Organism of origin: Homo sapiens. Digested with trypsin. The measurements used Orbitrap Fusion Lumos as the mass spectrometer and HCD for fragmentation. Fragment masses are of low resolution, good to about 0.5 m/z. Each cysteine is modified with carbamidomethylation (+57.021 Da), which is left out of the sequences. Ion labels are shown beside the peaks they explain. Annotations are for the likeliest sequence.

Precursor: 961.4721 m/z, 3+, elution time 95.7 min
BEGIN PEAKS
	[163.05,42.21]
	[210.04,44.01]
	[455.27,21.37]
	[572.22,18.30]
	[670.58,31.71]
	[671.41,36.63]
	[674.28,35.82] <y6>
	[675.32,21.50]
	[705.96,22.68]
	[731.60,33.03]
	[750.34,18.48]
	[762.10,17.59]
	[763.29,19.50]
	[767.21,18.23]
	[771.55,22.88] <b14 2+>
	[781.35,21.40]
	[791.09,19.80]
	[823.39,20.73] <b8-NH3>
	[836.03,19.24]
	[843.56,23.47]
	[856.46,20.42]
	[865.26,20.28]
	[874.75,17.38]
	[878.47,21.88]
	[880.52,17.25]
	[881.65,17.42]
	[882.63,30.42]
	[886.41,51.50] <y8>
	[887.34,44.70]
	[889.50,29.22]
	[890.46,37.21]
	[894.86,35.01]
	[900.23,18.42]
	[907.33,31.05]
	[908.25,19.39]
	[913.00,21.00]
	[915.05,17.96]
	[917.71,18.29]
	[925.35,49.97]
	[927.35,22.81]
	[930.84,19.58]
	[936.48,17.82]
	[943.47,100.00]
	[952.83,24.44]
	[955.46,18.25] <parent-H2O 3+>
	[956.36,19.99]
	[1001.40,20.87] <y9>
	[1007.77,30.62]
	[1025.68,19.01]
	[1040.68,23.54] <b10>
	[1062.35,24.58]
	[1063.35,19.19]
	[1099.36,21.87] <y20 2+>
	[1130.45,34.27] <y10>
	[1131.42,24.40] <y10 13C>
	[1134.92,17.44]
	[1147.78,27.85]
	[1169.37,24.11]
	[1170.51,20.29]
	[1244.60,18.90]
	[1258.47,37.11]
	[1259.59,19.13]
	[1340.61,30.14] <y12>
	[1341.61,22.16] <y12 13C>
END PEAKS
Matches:
- VKVWGNVGTVEWADPIEDPDPEVMAK as its M+1 isotope (prob. 30%)
- VKVWGN[Deamidated]VGTVEWADPIEDPDPEVMAK (prob. 10%)
- anything else (prob. 60%)
The extra dalton could be deamidation or an isotope peak.
Measured neutral mass: 2881.394 Da (M+1 peak)